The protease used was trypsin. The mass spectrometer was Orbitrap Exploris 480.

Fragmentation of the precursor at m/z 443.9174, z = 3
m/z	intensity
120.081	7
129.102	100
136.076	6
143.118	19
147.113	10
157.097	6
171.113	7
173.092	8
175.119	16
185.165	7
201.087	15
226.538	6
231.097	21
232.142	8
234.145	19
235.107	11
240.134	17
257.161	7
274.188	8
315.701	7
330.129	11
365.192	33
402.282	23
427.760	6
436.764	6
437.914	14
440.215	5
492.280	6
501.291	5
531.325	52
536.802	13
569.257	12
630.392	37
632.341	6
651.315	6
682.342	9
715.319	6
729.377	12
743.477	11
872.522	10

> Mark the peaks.
175.119: y1 +R | 274.188: y2 +V | 402.282: y3 +K | 531.325: y4 +E | 630.392: y5 +V | 315.701: y5²⁺ | 743.477: y6 +I | 872.522: y7 +E | 436.764: y7²⁺ | 536.802: y9²⁺ +AE | 257.161: y2-NH3 | 427.760: y7-H2O²⁺ | 492.280: y8-H2O²⁺ | 240.134: b2-H2O | 440.215: b4-H2O | 569.257: b5-H2O | 682.342: b6-H2O | 437.914: p-H2O³⁺ | 173.092: int(AE-CO) | 201.087: int(AE) | 330.129: int(AEE)

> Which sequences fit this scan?
EKAEEIVEKVR (confidence 99%)

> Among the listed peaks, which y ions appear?
y1, y2, y3, y4, y5, y6, y7 and y9.

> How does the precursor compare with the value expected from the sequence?
A theoretical m/z of 443.9173 puts the error at +0.3 ppm.